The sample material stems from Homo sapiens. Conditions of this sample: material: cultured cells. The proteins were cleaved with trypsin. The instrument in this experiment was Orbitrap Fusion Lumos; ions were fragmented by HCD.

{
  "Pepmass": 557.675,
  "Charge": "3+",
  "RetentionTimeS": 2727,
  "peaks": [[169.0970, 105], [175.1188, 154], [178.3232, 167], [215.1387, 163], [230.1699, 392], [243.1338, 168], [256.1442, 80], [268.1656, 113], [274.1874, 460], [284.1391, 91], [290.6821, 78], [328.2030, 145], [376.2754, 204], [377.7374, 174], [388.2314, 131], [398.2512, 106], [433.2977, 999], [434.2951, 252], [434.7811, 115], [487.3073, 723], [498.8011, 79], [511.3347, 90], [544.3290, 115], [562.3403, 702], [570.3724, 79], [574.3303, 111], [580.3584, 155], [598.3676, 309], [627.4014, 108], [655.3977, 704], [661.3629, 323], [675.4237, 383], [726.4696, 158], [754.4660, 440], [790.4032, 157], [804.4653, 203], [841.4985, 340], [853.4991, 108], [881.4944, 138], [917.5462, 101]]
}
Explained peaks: 376.2754 = y1 +K(+229.16), 433.2977 = y2 +G, 562.3403 = y3 +E, 675.4237 = y4 +L, 804.4653 = y5 +E, 917.5462 = y6 +L, 544.3290 = y8(2+) +AV, 487.3073 = b2 +K(+229.16)E, 655.3977 = b4 +PA, 328.2030 = b4(2+), 754.4660 = b5 +V, 377.7374 = b5(2+), 498.8011 = b7(2+) +LE, 627.4014 = a4, 726.4696 = a5, 169.0970 = internal PA, 215.1387 = internal LE-28, 243.1338 = internal LE, 268.1656 = internal PAV, 230.1699 = whole tag
Putative peptide: K(+229.16)EPAVLELEGK(+229.16), 0.95
Modified residues: a TMT 6/10/11-plex tag on K1 and a TMT 6/10/11-plex tag on K11
Molecular formula: C70[13C]8H133N15[15N]2O22
Intensity explained: 64%
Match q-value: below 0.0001
Protein match: Adenylyl cyclase-associated protein 1 (CAP1, Q01518)
Species: Homo sapiens
Measured neutral mass: 1670.003 Da